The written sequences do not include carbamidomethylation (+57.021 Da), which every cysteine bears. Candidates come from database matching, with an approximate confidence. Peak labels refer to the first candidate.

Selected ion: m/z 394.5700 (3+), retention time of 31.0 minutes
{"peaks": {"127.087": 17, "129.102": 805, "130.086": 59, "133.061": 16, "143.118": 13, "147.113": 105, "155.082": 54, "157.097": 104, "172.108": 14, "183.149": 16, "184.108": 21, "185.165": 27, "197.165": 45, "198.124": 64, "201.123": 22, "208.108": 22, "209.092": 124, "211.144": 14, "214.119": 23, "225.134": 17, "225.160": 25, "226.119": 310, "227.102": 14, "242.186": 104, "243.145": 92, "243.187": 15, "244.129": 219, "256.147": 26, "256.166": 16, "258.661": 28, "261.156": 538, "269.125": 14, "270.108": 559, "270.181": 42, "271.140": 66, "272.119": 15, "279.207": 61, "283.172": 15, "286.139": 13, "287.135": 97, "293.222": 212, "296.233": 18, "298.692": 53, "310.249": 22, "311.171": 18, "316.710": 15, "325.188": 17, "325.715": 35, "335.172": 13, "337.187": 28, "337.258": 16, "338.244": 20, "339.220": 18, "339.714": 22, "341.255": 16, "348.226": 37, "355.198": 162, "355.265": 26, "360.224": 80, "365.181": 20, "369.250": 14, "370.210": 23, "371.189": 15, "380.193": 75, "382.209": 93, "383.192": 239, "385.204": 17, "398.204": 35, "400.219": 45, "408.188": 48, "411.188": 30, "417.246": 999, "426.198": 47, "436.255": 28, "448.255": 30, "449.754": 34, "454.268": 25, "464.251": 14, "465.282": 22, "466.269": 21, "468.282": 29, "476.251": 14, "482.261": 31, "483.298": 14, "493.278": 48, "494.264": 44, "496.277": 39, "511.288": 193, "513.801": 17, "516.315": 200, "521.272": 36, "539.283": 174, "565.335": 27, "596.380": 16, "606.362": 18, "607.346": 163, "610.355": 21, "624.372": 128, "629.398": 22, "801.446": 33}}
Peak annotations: y1-H2O (129.10), y1-NH3 (130.09), y1 (147.11), y2-H2O (243.15), y2-NH3 (244.13), internal-VGV (256.17), y5++ (258.66), y2 (261.16), internal-PGD (270.11), internal-LVG (270.18), internal-GVN (271.14), internal-GDL (286.14), y3 (360.22), internal-LVGV (369.25), internal-VGVN (370.21), internal-PGDL (383.19), internal-KPGD (398.20), y4-NH3 (400.22), y4 (417.25), y9++ (449.75), internal-PGDLV (482.26), y10++ (513.80), y5 (516.32), internal-PGDLVG (539.28), y6 (629.40), y8 (801.45)
Rank 1: (+42.01)-LKPGDLVGVNK (prob. 99%)
Chemical formula: C53H92N14O16
Monoisotopic mass: 1180.6816 Da
Taxon: Homo sapiens

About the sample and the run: The biological source of the sample is Homo sapiens. The protease here was trypsin. The technique used to fragment the peptides was HCD.